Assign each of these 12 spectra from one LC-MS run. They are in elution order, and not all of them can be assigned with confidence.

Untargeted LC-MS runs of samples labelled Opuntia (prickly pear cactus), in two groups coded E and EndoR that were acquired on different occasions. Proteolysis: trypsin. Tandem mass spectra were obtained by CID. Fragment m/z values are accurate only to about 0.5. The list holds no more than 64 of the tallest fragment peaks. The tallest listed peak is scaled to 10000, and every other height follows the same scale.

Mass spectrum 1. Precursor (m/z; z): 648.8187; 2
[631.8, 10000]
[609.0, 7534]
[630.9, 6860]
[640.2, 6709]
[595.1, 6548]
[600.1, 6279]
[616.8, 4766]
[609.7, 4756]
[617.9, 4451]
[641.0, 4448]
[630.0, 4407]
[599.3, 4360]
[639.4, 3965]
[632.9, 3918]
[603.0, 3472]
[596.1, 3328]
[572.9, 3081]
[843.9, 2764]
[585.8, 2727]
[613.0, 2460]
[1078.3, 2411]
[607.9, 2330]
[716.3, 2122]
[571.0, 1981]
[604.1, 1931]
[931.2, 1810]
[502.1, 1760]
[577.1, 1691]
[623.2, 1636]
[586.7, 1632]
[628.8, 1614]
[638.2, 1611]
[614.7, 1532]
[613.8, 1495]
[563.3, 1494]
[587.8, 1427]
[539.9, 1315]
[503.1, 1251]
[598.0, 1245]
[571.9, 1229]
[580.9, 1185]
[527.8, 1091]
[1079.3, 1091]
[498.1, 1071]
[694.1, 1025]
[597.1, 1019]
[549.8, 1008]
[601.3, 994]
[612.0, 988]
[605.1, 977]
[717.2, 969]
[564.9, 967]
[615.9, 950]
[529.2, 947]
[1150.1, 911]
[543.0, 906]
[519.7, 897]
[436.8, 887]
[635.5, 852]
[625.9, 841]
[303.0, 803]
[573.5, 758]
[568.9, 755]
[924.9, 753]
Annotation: 303.0 -> y3 | 502.1 -> y5 | 603.0 -> y6 | 716.3 -> y7 | 931.2 -> y9 | 1078.3 -> y10 | 580.9 -> b5 | 694.1 -> b6 | 1150.1 -> b11 | 639.4 -> precursor-H2O^2 | 717.2 -> y7+i | 1079.3 -> y10+i
Top candidate: AM(+15.99)M(+15.99)SQLTAQGVK, probability 0.60

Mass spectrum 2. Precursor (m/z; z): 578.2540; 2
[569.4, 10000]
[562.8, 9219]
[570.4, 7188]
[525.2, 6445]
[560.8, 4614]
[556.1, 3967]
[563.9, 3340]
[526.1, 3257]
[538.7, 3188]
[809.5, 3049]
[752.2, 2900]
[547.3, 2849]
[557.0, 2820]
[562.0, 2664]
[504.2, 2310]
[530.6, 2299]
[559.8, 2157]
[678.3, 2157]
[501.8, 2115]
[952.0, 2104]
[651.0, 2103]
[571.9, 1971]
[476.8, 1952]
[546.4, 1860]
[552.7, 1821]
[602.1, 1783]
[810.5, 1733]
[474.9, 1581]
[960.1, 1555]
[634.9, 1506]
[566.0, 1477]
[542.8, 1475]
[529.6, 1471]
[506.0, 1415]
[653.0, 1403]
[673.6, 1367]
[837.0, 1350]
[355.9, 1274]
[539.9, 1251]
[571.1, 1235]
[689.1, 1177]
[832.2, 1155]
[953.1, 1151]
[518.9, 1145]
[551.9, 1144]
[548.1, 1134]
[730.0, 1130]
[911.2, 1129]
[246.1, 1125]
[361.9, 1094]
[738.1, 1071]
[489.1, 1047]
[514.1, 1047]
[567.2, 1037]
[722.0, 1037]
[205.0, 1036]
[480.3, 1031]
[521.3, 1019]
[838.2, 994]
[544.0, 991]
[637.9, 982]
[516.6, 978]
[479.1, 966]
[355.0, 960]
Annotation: no ion series assigned
Top candidate: no peptide assigned

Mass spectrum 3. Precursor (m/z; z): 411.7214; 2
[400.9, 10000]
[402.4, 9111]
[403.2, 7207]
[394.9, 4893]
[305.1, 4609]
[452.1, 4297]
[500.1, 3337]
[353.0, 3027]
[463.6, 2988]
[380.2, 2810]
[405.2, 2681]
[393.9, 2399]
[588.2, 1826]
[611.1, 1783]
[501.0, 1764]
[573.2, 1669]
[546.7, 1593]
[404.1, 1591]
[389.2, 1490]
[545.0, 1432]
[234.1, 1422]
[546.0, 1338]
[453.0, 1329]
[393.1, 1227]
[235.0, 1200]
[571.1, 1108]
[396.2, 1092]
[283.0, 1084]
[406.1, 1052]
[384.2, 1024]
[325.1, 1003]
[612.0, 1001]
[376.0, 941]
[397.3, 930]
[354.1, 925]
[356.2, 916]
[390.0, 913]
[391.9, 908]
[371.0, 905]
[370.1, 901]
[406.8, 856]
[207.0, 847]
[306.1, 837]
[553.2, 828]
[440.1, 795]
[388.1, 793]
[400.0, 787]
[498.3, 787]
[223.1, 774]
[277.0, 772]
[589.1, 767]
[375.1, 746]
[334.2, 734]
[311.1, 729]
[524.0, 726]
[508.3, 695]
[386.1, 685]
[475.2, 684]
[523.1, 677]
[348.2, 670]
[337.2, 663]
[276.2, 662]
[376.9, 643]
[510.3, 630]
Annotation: 234.1 -> y2 | 305.1 -> y3 | 588.2 -> y6 | 207.0 -> a2 | 571.1 -> b6-H2O or y6-NH3
Top candidate: YASVPASK, probability 0.75

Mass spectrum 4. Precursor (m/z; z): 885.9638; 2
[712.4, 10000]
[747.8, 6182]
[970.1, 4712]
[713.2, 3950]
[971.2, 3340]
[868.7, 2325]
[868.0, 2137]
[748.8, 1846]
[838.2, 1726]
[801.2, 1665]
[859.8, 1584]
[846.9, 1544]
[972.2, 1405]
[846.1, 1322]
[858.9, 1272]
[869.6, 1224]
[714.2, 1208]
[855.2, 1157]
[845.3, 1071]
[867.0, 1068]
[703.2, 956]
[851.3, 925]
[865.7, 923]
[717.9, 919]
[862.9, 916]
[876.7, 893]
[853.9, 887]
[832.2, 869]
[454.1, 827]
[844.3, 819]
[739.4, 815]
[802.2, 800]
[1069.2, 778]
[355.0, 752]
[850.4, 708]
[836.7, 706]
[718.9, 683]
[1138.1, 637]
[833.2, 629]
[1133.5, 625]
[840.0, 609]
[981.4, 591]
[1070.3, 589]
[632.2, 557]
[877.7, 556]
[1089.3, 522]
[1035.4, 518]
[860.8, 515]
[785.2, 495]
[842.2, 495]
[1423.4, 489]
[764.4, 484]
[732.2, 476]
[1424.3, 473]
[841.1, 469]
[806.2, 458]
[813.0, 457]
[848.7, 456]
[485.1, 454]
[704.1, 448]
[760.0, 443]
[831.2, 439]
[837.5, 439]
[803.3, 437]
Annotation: 485.1 -> y5 | 632.2 -> y6 | 970.1 -> y9 | 712.4 -> y13^2 | 747.8 -> y14^2 | 971.2 -> y9+i
Top candidate: YIAPEQVPIQFGGHSK, probability 0.80

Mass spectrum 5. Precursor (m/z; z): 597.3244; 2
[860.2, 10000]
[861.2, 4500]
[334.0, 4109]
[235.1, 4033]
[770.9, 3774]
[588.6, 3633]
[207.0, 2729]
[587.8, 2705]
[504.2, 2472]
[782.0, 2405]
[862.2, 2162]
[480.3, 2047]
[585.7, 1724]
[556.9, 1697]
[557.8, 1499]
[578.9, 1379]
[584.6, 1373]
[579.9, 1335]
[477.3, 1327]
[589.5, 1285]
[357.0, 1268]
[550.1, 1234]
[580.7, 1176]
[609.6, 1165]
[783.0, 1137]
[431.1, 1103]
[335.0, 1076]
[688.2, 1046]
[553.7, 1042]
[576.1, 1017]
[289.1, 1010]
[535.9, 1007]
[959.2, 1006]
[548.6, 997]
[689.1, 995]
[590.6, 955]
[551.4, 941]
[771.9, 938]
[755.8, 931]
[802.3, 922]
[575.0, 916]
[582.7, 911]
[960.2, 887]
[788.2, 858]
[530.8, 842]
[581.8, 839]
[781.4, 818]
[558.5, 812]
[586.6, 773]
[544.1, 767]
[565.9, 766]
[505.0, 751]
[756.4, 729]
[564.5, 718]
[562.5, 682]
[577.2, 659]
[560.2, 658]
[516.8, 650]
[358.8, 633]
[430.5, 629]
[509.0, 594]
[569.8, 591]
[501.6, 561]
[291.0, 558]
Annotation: no ion series assigned
Top candidate: unassigned

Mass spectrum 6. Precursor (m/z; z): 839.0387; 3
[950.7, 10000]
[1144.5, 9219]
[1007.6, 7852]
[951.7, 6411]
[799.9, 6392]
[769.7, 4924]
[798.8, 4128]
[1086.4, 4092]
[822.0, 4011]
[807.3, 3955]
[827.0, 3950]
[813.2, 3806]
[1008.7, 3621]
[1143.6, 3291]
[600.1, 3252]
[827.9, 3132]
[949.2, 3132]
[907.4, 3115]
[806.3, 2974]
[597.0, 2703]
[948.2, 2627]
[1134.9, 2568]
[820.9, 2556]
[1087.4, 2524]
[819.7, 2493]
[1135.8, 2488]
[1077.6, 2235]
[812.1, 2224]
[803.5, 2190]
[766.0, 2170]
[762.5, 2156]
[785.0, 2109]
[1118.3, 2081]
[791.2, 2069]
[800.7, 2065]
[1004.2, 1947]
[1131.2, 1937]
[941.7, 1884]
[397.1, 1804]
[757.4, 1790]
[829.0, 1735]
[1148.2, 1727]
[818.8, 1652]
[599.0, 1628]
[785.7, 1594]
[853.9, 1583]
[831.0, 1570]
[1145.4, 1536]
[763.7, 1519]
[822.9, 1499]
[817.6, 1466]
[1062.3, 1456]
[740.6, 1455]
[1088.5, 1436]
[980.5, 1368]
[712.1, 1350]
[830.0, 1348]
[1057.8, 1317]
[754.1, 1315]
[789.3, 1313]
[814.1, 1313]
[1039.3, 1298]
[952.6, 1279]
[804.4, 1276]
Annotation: 813.2 -> y13^2 | 907.4 -> y15^2 | 950.7 -> y16^2 | 1007.6 -> y17^2 | 1086.4 -> y19^2 | 803.5 -> b8 | 804.4 -> b8+i
Top candidate: DLDGTISTSFLHC(+57.02)DVTNETDM(+15.99)K, probability 0.80

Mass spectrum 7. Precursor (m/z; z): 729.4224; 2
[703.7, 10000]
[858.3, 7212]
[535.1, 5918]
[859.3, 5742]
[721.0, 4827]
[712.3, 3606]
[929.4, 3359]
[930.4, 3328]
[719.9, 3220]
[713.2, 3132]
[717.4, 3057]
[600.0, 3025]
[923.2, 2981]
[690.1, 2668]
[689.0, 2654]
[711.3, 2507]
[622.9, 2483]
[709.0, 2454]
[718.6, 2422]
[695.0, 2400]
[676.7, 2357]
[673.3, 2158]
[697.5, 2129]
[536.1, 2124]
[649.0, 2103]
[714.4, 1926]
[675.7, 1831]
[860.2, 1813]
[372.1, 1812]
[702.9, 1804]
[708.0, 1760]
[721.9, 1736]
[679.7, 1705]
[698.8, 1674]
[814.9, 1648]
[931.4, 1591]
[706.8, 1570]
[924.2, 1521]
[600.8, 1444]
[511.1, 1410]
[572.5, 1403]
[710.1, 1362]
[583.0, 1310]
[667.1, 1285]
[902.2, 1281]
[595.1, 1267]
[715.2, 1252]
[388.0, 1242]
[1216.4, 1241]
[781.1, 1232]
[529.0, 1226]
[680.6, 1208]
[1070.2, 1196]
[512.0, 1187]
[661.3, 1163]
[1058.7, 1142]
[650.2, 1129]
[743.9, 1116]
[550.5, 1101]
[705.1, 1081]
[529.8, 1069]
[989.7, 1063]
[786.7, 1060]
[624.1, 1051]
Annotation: no ion series assigned
Top candidate: no confident match

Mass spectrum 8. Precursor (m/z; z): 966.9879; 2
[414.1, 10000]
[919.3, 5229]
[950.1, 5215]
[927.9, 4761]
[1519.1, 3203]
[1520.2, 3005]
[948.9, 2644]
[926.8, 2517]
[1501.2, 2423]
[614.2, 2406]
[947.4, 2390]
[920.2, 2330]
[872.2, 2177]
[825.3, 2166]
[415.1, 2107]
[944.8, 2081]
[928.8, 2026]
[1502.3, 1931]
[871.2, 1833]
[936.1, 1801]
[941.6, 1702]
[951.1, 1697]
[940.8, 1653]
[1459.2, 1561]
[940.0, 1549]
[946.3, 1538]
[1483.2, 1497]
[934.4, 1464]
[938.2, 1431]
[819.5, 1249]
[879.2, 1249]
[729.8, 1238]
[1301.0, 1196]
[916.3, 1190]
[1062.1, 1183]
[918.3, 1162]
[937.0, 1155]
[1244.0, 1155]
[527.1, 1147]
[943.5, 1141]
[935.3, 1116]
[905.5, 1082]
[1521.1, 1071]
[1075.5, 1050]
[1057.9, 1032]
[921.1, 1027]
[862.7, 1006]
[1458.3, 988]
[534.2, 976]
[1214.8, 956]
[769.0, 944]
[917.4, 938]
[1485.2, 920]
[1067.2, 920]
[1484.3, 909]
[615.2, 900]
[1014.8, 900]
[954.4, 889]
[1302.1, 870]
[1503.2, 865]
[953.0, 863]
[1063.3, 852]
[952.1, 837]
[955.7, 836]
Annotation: no ion series assigned
Top candidate: no reliable match

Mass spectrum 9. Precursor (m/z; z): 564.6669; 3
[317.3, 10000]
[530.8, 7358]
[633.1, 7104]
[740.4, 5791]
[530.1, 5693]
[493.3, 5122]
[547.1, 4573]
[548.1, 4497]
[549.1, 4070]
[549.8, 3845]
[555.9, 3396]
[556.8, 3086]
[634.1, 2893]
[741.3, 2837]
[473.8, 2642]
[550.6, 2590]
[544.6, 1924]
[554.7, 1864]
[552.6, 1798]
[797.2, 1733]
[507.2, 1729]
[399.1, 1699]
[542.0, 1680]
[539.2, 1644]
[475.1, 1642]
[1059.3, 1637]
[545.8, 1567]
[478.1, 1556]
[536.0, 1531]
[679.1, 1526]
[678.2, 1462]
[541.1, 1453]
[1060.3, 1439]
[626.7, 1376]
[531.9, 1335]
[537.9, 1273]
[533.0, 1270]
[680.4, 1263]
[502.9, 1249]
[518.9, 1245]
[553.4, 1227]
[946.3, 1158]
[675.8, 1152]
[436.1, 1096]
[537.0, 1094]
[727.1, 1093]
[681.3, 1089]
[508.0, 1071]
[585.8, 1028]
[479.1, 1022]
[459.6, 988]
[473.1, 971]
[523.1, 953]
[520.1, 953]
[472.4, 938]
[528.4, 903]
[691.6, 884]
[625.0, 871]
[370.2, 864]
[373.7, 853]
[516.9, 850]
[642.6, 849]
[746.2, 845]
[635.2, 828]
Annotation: 633.1 -> y5 | 317.3 -> y5^2 | 675.8 -> y12^2 | 740.4 -> y13^2 | 797.2 -> y14^2 | 473.8 -> b9^2 | 530.8 -> b10^2 | 634.1 -> y5+i
Top candidate: VLEAGLHLLIPFVDR, probability 0.50

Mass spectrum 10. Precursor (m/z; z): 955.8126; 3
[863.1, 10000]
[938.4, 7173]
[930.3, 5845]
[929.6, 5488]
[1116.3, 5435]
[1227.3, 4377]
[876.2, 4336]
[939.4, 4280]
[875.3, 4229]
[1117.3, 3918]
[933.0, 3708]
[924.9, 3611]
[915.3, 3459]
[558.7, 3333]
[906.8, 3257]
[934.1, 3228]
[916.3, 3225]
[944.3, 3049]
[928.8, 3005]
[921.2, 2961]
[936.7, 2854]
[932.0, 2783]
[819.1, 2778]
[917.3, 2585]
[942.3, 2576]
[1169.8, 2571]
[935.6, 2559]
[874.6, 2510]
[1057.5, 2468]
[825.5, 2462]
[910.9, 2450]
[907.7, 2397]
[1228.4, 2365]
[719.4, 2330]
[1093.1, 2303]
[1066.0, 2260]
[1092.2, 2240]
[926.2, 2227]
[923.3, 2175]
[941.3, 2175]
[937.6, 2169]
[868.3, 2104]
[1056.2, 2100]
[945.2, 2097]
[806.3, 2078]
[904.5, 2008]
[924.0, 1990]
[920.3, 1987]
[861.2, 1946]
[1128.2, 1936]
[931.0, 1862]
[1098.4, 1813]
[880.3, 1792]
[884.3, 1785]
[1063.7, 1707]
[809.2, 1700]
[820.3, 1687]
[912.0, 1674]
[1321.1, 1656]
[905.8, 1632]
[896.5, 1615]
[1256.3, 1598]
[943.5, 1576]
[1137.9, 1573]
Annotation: 819.1 -> y7 | 1116.3 -> y10 | 558.7 -> y10^2 | 719.4 -> y13^2 | 905.8 -> y16^2 | 884.3 -> b9 | 941.3 -> b10 | 875.3 -> b17^2 | 924.0 -> b18^2 | 1169.8 -> b22^2 | 1098.4 -> y10-H2O | 820.3 -> y7+i | 1117.3 -> y10+i
Top candidate: GGFPSFAGYGNPYIYGTPSLEYPGLIK, probability 0.65

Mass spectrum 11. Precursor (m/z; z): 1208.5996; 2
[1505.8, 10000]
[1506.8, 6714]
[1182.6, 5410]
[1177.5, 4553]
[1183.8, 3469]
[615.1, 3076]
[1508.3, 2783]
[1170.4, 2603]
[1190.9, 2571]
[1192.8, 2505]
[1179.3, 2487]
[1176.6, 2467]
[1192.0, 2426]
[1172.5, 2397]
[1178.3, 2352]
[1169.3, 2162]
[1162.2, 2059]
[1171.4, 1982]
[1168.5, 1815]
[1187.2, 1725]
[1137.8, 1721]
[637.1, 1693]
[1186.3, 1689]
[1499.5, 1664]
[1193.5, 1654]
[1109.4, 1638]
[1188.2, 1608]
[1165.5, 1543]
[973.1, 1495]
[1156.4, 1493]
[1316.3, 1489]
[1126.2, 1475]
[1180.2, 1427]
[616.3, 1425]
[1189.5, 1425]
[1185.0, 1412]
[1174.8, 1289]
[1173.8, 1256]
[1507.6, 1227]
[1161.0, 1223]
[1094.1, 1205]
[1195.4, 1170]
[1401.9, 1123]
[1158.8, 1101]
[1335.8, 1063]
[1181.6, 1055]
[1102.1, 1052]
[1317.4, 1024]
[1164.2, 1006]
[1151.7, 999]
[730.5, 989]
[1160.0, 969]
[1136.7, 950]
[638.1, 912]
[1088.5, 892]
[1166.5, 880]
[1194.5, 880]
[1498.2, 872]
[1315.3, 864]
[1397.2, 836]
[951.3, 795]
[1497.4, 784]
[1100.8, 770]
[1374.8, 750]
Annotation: no ion series assigned
Top candidate: not identified

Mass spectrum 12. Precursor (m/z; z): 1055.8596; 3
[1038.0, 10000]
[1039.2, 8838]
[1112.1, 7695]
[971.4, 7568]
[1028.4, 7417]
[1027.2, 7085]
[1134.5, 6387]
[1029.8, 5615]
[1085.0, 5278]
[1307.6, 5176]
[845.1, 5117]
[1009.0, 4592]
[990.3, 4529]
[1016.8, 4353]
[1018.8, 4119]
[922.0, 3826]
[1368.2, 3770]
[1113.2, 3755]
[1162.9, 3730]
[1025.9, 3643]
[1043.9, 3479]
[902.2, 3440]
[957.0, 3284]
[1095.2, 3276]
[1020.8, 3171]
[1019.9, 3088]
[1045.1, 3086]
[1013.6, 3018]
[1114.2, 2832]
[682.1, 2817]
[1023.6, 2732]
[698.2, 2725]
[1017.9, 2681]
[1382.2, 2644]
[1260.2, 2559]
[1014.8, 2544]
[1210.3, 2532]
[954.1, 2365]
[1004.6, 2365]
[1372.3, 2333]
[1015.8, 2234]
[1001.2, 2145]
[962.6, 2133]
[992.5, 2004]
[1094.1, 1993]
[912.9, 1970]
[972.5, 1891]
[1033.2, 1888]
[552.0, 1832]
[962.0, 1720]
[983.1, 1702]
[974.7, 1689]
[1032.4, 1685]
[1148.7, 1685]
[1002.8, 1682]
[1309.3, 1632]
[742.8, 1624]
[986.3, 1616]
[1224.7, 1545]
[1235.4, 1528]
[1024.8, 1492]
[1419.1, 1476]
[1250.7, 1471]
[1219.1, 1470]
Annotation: 742.8 -> b16^2 | 922.0 -> b19^2 | 971.4 -> b20^2 | 1307.6 -> b26^2 | 962.0 -> b20-H2O^2 | 1372.3 -> b27-H2O^2
Top candidate: VAAATGGTVQTSVNNIIDEVLGTC(+57.02)ELFEEK, probability 0.45; else VAAATGGTVQTSVNNIIDEVLGTC(+57.02)EIFEEK, probability 0.15
Leucine and isoleucine cannot be told apart here.